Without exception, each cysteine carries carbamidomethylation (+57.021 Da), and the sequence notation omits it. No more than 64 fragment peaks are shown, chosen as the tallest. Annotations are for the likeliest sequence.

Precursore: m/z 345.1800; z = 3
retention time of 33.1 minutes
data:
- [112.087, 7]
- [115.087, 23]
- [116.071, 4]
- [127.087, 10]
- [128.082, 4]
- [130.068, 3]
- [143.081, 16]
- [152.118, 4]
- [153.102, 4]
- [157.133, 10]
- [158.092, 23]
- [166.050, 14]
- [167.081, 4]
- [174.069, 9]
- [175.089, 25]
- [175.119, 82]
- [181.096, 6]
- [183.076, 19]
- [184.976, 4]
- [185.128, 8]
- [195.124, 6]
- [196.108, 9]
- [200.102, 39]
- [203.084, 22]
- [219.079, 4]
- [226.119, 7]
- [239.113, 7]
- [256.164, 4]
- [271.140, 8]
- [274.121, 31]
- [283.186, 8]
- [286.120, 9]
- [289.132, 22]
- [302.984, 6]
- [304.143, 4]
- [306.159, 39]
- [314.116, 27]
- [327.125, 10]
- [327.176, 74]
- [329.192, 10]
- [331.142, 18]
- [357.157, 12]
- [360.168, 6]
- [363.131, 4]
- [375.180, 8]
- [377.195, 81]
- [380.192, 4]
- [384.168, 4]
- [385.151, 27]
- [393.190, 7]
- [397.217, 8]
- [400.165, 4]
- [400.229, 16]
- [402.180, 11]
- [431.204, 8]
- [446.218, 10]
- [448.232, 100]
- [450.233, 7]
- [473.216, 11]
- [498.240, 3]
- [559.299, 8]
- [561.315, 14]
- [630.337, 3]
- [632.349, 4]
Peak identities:
175.119: y1
306.159: y2
377.195: y3
448.232: y4
561.315: y5
632.349: y6
200.102: b2
331.142: b3
402.180: b4
473.216: b5
158.092: y1-NH3
289.132: y2-NH3
360.168: y3-NH3
431.204: y4-NH3
183.076: b2-NH3
314.116: b3-NH3
384.168: b4-H2O
385.151: b4-NH3
115.087: internal AA-CO
143.081: internal AA
157.133: internal AL-CO
175.089: internal MA-CO
185.128: internal AL
203.084: internal MA
256.164: internal AAL
274.121: internal MAA
112.087: immonium R-NH3
Sequence: AQMAALAAMR (0.99)
Explained intensity: 68%
Protein: AT-rich interactive domain-containing protein 3A (ARID3A, Q99856)
Taxon: Homo sapiens
Neutral mass: 1032.518 Da
Order not fixed by the main ion series: A1-Q2

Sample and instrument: Sample organism: Homo sapiens. Digestion: trypsin. The data were collected using HCD fragmentation.